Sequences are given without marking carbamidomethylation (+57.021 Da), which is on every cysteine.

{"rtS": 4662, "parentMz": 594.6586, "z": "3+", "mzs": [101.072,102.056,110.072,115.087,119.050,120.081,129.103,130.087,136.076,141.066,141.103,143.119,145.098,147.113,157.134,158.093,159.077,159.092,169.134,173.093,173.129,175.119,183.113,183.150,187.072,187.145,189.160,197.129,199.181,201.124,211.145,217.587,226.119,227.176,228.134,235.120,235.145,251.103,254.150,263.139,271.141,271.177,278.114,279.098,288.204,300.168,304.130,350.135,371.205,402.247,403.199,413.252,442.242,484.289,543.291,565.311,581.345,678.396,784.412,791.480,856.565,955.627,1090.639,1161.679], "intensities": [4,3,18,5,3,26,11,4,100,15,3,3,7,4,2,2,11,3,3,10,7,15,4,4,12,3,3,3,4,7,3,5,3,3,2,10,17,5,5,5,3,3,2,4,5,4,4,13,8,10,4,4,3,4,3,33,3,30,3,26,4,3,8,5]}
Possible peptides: {"ADYVTAAGK[+114.0429]IIYNLR": 0.99}
Mods: a diglycine remnant of ubiquitin on K9; Molecular formula: C80H128N22O24; Calculated monoisotopic mass: 1780.9472 Da; Precursor mass error: +3.8 ppm; Intensity explained: 69%; Bond coverage: 10 of 14; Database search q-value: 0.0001; Protein: Apolipoprotein L6 (APOL6, Q9BWW8); Residues the ladder does not order: A1-D2, V4-A6, G8-K9
Annotation: y1 175.119, y2 288.204, y3 402.247, y4 565.311, y5 678.396, y6 791.480, y8 1090.639, y9 1161.679, y9(2+) 581.345, b2 187.072, b3 350.135, y1-17 158.093, y2-17 271.177, a2 159.077, internal TA-28 145.098, internal TA 173.093, internal VT-28 173.129, internal VT-18 183.113, internal II-28 199.181, internal VT 201.124, internal II 227.176, internal NL 228.134, internal YV-28 235.145, internal DY-28 251.103, internal YV 263.139, internal YN 278.114, internal DY 279.098, internal GK[+114.0429] 300.168, internal AGK[+114.0429] 371.205, internal GK[+114.0429]I 413.252, internal AAGK[+114.0429] 442.242, internal AGK[+114.0429]I 484.289, immonium Y 136.076

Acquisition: The sample was sourced from Homo sapiens. Experimental condition: strain: U2OS; material: cells; treatment: MG132 (proteasome inhibitor); dose: 10 µM; time: 4 h; medium: DMEM with 10% fetal bovine serum; extract: diGly (K-ε-GG) antibody enrichment; fraction: pool P1. Proteins were digested with trypsin. Spectra were acquired by HCD fragmentation; the instrument was Q Exactive.